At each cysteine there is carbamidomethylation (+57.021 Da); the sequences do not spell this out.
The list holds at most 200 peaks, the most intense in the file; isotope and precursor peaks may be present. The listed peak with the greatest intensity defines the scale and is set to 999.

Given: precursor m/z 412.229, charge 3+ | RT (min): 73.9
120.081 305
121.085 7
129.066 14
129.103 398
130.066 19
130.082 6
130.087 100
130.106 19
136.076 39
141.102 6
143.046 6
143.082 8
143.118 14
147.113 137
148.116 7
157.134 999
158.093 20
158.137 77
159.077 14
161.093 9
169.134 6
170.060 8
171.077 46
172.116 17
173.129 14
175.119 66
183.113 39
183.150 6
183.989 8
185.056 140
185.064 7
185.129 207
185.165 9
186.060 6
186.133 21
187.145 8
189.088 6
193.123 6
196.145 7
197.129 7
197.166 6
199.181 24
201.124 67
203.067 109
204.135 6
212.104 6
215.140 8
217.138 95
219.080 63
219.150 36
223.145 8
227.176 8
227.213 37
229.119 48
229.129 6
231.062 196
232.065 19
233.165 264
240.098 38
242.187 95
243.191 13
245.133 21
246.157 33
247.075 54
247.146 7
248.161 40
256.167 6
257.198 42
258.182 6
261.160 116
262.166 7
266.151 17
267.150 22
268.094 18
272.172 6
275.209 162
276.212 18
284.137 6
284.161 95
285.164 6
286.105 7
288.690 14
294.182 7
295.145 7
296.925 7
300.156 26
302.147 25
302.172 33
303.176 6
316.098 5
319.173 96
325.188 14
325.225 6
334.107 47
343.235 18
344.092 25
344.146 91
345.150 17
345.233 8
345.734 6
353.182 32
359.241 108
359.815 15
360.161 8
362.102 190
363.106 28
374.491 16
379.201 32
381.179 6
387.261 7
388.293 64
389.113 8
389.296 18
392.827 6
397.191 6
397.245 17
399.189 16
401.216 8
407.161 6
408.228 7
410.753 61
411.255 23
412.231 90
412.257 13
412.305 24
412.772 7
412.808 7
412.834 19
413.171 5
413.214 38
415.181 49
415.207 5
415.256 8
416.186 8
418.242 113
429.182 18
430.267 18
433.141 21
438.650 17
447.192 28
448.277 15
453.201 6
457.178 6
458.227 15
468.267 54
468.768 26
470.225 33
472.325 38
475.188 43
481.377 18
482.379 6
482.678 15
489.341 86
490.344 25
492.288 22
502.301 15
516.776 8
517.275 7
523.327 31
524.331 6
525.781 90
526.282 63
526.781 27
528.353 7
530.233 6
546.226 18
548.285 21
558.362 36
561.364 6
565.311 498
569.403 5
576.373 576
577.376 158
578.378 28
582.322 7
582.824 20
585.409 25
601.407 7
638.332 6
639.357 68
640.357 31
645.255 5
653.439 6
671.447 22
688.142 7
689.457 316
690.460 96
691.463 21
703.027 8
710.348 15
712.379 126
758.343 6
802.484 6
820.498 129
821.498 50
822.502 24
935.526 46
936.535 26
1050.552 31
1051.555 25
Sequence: ALDDMISTLKK
Confidence: almost certain
Lower-ranked matches: none
Mods: none
Chemical formula: C53H95N13O18S
Theoretical neutral mass: 1233.6639 Da
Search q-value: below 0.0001
Protein's organism: Homo sapiens
Labelled peaks: y1-18 129.10, y1-17 130.09, y1 147.11, y1 isotope 148.12, a2 157.13, a2 isotope 158.14, internal ST-28 161.09, internal ST-18 171.08, internal IS-28 173.13, internal IS-18 183.11, b2 185.13, b2 isotope 186.13, internal TL-28 187.15, internal ST 189.09, internal TL-18 197.13, internal IS 201.12, internal DD-28 203.07, internal TL 215.14, internal MI-28 217.14, internal DM-28 219.08, internal LD 229.12, internal DD 231.06, internal DD isotope 232.07, internal LK 242.19, internal LK isotope 243.19, internal MI 245.13, internal DM 247.08, y2-18 257.20, y2-17 258.18, y2 275.21, y2 isotope 276.21, internal IST-18 284.16, internal IST-18 isotope 285.16, y5^2 288.69, b3 300.16, internal IST 302.17, internal IST isotope 303.18, internal TLK-18 325.23, internal TLK 343.24, internal LDD 344.15, internal LDD isotope 345.15, y6^2 345.23, y6^2 isotope 345.73, internal DMI 360.16, internal DDM 362.10, internal DDM isotope 363.11, y3 388.29, y3 isotope 389.30, precursor^3 412.23, b4 415.18, internal ISTL 415.26, b4 isotope 416.19, internal STLK 430.27, internal DMIS 447.19, y8^2 468.27, y8^2 isotope 468.77, internal LDDM 475.19, y4 489.34, y4 isotope 490.34, y9-18^2 516.78, y9-18^2 isotope 517.28, y9^2 525.78, y9^2 isotope 526.28, y9^2 2nd isotope 526.78, b5 546.23, y5-18 558.36, y5 576.37, y5 isotope 577.38, y5 2nd isotope 578.38, y10^2 582.32, y6-18 671.45, y6 689.46, y6 isotope 690.46, y6 2nd isotope 691.46, y7-18 802.48, y7 820.50, y7 isotope 821.50, y7 2nd isotope 822.50, y8 935.53, y8 isotope 936.54, y9 1050.55, y9 isotope 1051.56

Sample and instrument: The sample analysed here came from Homo sapiens. Experimental condition: strain: A375 melanoma cell line; material: cells; extract: streptavidin enrichment of biotinylated proteins. Peptides were generated by digestion with trypsin. Instrument = Q Exactive; fragmentation = HCD.